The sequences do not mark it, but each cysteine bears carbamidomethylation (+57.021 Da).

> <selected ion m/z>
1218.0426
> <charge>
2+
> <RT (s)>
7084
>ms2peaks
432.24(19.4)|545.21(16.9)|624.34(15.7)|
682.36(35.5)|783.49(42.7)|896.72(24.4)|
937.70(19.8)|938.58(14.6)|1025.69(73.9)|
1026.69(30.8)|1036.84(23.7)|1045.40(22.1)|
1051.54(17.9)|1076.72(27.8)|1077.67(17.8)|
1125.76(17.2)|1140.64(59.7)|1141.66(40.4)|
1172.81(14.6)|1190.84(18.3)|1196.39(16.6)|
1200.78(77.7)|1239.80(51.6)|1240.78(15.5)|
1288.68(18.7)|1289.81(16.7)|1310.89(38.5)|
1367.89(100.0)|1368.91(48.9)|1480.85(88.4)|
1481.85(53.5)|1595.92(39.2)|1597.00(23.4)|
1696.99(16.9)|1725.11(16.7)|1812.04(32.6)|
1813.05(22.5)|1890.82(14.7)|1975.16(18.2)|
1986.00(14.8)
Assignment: CWNYSEDLGAVDELTHLCPR
Est. probability: 99%
Modifications: only the fixed ones
Formula: C104H155N29O35S2
Mass error: +1.0 ppm
Cleavages seen: 16 of 19
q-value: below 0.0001
Protein match: Isoleucine--tRNA ligase (ileS, A6QG93)
Residues: 889-908
Fragment ions:
y3 432.24
b4 624.34
y5 682.36
y6 783.49
y7 896.72
y8 1025.69
y8 13C 1026.69
y18²⁺ 1045.40
b8-NH3 1051.54
b9 1125.76
y9 1140.64
y9 13C 1141.66
y10 1239.80
y10 13C 1240.78
y11 1310.89
y12 1367.89
y12 13C 1368.91
y13 1480.85
y13 13C 1481.85
y14 1595.92
y14 13C 1597.00
y15 1725.11
y16 1812.04
y16 13C 1813.05
b16 1890.82
y17 1975.16
b17-H2O 1986.00

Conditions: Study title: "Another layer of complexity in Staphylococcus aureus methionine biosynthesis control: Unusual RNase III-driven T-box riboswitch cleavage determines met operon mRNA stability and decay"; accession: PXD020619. The sample under study is from Staphylococcus aureus subsp. aureus str. Newman. Sample details: strain: Newman; material: cells; medium: chemically defined medium without methionine; treatment: methionine addition after methionine deprivation; dose: 10 mM methionine; time: 240 min after methionine addition; method: Orbitrap Elite, label-free. Digestion was done with trypsin. Precursors were fragmented using CID. Low-resolution MS/MS; allow 0.5 m/z on fragment masses.